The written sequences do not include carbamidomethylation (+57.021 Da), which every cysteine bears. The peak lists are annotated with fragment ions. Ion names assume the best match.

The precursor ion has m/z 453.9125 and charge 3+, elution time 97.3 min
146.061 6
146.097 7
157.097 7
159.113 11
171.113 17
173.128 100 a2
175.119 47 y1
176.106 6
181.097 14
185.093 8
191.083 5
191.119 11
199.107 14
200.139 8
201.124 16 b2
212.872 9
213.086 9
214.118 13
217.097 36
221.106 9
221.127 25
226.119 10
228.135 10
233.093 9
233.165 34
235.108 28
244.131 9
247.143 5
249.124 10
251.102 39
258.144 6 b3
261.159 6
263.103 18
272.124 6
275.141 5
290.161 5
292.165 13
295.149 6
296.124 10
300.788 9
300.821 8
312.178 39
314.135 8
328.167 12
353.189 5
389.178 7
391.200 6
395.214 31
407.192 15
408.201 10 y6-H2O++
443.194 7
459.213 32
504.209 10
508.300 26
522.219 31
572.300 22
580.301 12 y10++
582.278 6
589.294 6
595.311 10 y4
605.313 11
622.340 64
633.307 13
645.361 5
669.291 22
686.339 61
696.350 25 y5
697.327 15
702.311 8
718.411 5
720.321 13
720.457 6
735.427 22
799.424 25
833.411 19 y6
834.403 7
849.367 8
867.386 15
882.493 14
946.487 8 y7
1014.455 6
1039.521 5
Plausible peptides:
1. SLGVGLHTFCIR, probability 99%
Modifications: only the fixed ones
Elemental formula: C60H98N18O16S
Explained intensity: 19%
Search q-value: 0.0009
Source protein: Solute carrier organic anion transporter family member 1A1 (Slco1a1, P46720)
Order not fixed by the main ion series: S1-L2, V4-G5, F9-I11
Probable second peptide in the scan: FDYKDPTFLNLM(ox)HR/4 at m/z 453.97, with b2 263.103, y2 312.178, y3 459.213, y4 572.300, b5 669.291, y5 686.339, y6 799.424, b7 867.386, b8 1014.455

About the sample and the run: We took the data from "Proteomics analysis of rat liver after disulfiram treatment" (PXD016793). Organism: Rattus norvegicus. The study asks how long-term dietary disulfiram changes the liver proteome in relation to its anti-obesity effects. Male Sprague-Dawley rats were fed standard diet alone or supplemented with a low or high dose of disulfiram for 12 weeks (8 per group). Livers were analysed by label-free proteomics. Digestion of the proteins employed trypsin. The instrument was Q Exactive, and the fragmentation method was HCD.